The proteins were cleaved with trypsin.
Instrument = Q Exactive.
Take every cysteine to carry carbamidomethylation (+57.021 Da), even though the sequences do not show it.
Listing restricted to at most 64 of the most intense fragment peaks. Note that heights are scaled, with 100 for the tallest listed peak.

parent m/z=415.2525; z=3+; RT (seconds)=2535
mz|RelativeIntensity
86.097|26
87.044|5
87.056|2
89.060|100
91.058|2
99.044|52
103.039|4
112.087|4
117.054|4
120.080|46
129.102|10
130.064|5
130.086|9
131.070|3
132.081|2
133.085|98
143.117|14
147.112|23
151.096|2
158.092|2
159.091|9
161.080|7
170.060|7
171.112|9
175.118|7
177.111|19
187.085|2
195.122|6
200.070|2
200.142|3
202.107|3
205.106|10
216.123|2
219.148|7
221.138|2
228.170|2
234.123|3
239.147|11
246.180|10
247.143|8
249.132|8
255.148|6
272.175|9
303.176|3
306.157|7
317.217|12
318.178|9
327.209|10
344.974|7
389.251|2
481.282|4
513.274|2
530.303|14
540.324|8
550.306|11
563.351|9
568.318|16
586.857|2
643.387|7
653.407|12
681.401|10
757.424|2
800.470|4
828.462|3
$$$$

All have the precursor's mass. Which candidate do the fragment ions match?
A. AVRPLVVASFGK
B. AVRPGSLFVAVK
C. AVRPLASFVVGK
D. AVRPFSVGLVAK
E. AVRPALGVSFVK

Selected: B, AVRPGSLFVAVK. b and y ions matched to peaks: 4 for A, 11 for B, 4 for C, 6 for D and 5 for E.

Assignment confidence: very high, 99%
Fragment annotation: {"86.097": "imm. L/I", "112.087": "imm. R-NH3", "120.080": "imm. F", "129.102": "y_1-H2O", "130.086": "y_1-NH3", "143.117": "a_2", "147.112": "y_1", "171.112": "b_2", "228.170": "y_2-H2O", "246.180": "y_2", "317.217": "y_3", "318.178": "int. FVA", "327.209": "b_3", "481.282": "b_5", "540.324": "b_11-H2O^2+", "550.306": "b_6-H2O", "563.351": "y_5", "568.318": "b_6", "586.857": "y_11^2+", "653.407": "a_7", "681.401": "b_7", "800.470": "a_8", "828.462": "b_8"}